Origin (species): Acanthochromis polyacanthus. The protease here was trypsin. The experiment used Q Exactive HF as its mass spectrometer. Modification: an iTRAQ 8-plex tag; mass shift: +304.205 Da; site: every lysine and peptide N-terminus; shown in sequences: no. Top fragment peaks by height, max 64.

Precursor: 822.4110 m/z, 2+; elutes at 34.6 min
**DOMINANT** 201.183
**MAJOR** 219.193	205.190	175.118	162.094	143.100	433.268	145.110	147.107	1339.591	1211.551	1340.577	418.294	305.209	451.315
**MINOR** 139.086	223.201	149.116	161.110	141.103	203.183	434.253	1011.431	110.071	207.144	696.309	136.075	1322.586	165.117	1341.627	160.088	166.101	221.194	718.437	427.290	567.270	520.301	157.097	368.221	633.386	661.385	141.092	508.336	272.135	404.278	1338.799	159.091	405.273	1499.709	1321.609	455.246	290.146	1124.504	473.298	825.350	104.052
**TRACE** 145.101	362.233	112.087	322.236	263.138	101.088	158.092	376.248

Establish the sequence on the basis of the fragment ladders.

For the precursor at m/z 822.4110 in charge state 2+, the neutral mass is 1642.807 Da.

For the y series, read from the C-terminus and start from water plus a proton (19.018):
y1 175.118: +156.100 = R
y? 567.270: +392.152 = a stretch of undetermined residues
y? 696.309: +129.039 = E
y? 825.350: +129.041 = E
y? 1011.431: +186.081 = W
y? 1124.504: +113.073 = L/I
y? 1211.551: +87.047 = S
Gap from the last y ion to MH+: 432.26 = Q with the terminal +304.21

The b ladder begins at 1.007 (a proton) and is read from the N-terminus:
b1 433.268: +432.261 = Q with the terminal +304.21
b2 520.301: +87.033 = S
b3 633.386: +113.085 = L/I

From these steps alone: QSLWEE(392.152 Da)R. I and L are not distinguished.

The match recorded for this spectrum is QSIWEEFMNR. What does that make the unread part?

392.152 = FMN (calculated 392.152)
Peptide mass: 1642.808 Da (calculated).

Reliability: 99%
Interpreted peaks: 104.052 (immonium M) | 112.087 (immonium R-NH3) | 158.092 (y1-NH3+) | 159.091 (immonium W) | 175.118 (y1+) | 272.135 (y2-NH3+) | 305.209 (intact tag) | 405.273 (a1+) | 433.268 (b1+) | 520.301 (b2+) | 567.270 (y4+) | 633.386 (b3+) | 696.309 (y5+) | 825.350 (y6+) | 1011.431 (y7+) | 1124.504 (y8+) | 1211.551 (y9+)